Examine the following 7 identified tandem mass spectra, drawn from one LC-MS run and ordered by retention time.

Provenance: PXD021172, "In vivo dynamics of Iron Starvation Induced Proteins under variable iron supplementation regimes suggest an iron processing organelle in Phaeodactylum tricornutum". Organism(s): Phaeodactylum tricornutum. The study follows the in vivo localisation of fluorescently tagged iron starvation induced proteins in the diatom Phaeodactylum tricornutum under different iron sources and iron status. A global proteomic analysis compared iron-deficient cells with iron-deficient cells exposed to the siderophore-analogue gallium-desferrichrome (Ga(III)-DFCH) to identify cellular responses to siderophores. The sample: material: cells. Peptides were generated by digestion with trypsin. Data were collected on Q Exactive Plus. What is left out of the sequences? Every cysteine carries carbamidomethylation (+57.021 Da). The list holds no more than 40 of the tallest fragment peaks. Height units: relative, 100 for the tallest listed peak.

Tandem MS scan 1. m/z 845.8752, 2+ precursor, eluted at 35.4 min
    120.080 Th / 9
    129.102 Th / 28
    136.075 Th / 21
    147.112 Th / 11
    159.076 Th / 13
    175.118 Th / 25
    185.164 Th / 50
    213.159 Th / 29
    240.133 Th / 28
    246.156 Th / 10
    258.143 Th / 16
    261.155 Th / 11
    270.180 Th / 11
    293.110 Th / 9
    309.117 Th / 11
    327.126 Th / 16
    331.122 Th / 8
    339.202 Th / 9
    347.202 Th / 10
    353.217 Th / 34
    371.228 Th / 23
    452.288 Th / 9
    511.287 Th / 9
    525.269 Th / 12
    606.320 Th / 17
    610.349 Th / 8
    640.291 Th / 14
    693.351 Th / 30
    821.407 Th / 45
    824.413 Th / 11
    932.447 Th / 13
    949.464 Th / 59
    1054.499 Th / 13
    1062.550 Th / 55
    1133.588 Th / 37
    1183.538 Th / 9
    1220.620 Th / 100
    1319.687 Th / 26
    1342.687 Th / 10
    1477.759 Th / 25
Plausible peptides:
1) EGGTYETEAIDTYNK | 0.90
Matched intensity: 18%; Taxon: Phaeodactylum tricornutum; Precursor neutral mass: 1689.736 Da; Order not fixed by the main ion series: E1-Y5, T7-E8, A9-I10, T12-Y13
Fragment assignments: y1-H2O 129.102, imm(Y) 136.075, y1 147.112, a2 159.076, y2 261.155, b4-H2O 327.126, y4 525.269, y5 640.291, y7 824.413, y9 1054.499, y10 1183.538

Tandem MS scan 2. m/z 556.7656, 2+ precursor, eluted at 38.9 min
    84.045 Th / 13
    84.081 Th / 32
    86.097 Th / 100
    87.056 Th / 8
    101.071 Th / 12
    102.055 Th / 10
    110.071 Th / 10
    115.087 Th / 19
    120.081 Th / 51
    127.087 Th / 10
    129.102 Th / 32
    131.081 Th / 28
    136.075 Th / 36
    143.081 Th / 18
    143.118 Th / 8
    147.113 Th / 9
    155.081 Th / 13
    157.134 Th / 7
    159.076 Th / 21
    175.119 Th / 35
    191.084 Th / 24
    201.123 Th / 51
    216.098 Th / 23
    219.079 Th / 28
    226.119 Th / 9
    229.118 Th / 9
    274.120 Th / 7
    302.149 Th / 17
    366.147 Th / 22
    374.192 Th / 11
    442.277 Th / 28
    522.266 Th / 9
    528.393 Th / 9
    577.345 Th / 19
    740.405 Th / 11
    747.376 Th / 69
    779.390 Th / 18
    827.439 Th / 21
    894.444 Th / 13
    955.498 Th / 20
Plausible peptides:
1) M(+15.99)AFPQFAER | 0.95
Matched intensity: 37%; Taxon: Phaeodactylum tricornutum; Precursor neutral mass: 1111.517 Da; Order not fixed by the main ion series: M1-A2, P4-Q5, F6-E8
Fragment assignments: imm(E-H2O) 84.045, imm(Q) 101.071, imm(E) 102.055, imm(F) 120.081, b2-CH4SO 155.081, y1 175.119, a2 191.084, b2 219.079, b3-CH4SO 302.149, b3 366.147, y6^2 374.192, y4 522.266, y6 747.376, y7 894.444

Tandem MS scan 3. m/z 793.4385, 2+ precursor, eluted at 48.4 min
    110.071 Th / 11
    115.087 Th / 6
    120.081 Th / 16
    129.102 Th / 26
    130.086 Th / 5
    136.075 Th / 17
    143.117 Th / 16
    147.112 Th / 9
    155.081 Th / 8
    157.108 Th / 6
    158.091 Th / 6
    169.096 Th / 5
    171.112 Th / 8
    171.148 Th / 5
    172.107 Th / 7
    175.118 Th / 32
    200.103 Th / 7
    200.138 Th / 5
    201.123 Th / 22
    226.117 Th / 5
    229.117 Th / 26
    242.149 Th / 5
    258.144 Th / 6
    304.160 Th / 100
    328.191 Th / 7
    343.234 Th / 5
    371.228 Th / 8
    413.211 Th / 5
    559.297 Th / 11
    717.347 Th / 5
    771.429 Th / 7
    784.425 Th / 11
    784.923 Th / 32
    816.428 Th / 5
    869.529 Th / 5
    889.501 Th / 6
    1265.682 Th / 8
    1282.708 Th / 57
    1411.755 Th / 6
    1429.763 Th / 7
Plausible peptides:
1) RSTIAQLVGQLDER | 0.90
Matched intensity: 64%; Precursor neutral mass: 1584.862 Da; Order not fixed by the main ion series: S2-L7, G9-D12
Fragment assignments: y1-H2O 157.108, y1-NH3 158.091, AQ-CO internal 172.107, y1 175.118, AQ internal 200.103, LD-CO internal 201.123, LD internal 229.117, QL internal 242.149, y2 304.160, y6 717.347, precursor-H2O^2 784.425, precursor-NH3^2 784.923, y7 816.428, b8 869.529, b12-NH3 1265.682, b12 1282.708, b13 1411.755, y13 1429.763

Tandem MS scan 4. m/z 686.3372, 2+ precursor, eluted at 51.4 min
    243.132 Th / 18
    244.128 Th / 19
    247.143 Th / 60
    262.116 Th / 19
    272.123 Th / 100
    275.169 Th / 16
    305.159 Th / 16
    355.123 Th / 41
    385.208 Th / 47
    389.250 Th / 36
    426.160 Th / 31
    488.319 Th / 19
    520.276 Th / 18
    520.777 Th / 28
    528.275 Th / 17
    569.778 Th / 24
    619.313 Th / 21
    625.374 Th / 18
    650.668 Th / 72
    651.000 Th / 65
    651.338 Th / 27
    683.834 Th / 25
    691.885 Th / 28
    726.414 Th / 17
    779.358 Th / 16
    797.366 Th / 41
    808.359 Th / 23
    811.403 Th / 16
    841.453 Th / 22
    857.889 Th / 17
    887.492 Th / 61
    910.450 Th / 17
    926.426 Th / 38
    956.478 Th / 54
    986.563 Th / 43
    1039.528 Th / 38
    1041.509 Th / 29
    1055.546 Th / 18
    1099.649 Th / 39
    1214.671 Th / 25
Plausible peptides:
1) FGGALDEAAVM(+15.99)FK | 0.90
Matched intensity: 9%; Taxon: Phaeodactylum tricornutum; Precursor neutral mass: 1370.660 Da; Order not fixed by the main ion series: F1-G3, E7-K13
Fragment assignments: b3 262.116, y7 811.403, y8 926.426, y9 1039.528

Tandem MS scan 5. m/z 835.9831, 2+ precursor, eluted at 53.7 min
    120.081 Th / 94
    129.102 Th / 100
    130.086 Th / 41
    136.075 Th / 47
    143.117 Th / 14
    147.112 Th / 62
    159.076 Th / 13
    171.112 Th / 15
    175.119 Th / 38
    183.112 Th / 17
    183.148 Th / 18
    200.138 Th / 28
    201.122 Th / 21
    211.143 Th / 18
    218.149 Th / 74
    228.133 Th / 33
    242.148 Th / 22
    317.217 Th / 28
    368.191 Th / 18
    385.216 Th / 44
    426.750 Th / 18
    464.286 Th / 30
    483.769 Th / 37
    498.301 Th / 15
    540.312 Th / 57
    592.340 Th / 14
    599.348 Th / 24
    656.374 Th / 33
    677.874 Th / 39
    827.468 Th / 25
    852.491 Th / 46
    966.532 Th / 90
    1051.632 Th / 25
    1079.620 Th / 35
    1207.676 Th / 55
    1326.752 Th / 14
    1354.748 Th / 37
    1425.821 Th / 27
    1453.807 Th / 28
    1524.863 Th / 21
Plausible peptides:
1) RLDITGPVNIQFVAK | 0.99
Matched intensity: 87%; Taxon: Phaeodactylum tricornutum; Precursor neutral mass: 1669.952 Da; Order not fixed by the main ion series: R1-D3, P7-V8
Fragment assignments: imm(F) 120.081, y1-H2O 129.102, y1-NH3 130.086, VA-CO internal 143.117, y1 147.112, TG internal 159.076, VA internal 171.112, y2-H2O 200.138, y2-NH3 201.122, y2 218.149, NI internal 228.133, IQ internal 242.148, y3 317.217, b3-NH3 368.191, b3 385.216, b8^2 426.750, y4 464.286, b9^2 483.769, b4 498.301, b10^2 540.312, y5 592.340, b5 599.348, b6 656.374, b12^2 677.874, precursor-NH3^2 827.468, b8 852.491, b9 966.532, b10 1079.620, b11 1207.676, a12 1326.752, b12 1354.748, a13 1425.821, b13 1453.807

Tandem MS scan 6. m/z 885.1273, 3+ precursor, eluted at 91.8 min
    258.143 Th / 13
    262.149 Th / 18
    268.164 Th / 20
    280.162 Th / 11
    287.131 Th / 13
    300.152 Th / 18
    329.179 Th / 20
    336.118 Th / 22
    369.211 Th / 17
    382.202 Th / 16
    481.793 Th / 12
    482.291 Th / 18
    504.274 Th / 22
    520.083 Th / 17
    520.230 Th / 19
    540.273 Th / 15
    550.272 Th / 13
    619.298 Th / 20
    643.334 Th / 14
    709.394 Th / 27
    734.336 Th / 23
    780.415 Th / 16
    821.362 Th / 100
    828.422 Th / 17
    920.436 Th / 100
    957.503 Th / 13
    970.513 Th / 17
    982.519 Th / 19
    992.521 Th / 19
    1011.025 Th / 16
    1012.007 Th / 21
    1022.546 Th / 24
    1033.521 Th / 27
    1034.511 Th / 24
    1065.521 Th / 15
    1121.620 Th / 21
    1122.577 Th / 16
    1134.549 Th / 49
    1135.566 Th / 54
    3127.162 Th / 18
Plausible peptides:
1) ALGYDIGASLVEDDIVELASSLM(+15.99)KK | 0.90
Matched intensity: 19%; Taxon: Phaeodactylum tricornutum; Precursor neutral mass: 2652.360 Da; Order not fixed by the main ion series: A1-D5, A8-I15, E17-L18, L22-K25
Fragment assignments: y4^2 268.164, y7-NH3^2 382.202, b5 520.230, y6 709.394, y7 780.415, y18^2 982.519, y19^2 1011.025, y9 1022.546, y10 1121.620

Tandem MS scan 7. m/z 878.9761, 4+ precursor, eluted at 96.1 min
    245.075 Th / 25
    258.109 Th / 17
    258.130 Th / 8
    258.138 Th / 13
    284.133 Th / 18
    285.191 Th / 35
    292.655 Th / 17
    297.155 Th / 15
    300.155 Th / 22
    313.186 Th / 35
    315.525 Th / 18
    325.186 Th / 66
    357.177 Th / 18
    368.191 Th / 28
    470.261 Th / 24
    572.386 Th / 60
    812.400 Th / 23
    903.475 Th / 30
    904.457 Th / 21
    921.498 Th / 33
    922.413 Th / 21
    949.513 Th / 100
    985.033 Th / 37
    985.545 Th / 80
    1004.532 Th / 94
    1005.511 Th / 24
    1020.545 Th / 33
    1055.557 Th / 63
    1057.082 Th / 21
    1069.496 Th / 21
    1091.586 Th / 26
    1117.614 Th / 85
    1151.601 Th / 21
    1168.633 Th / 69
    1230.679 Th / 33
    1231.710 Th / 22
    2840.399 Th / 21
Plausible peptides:
1) AAGISVLEQWLYAAAAGSPVQQALLTESDGVLRK | 0.90
Matched intensity: 63%; Taxon: Phaeodactylum tricornutum; Precursor neutral mass: 3511.875 Da; Order not fixed by the main ion series: A1-I4, S5-W10, G17-A23, E27-D29, G30-K34
Fragment assignments: a4 285.191, b4 313.186, PVQ internal 325.186, VLEQ internal 470.261, y5 572.386, y8 903.475, y18^2 949.513, y19^2 985.033, y9 1004.532, y20^2 1020.545, b10 1055.557, y22^2 1091.586, y10 1117.614, b11-NH3 1151.601, b11 1168.633, y11 1230.679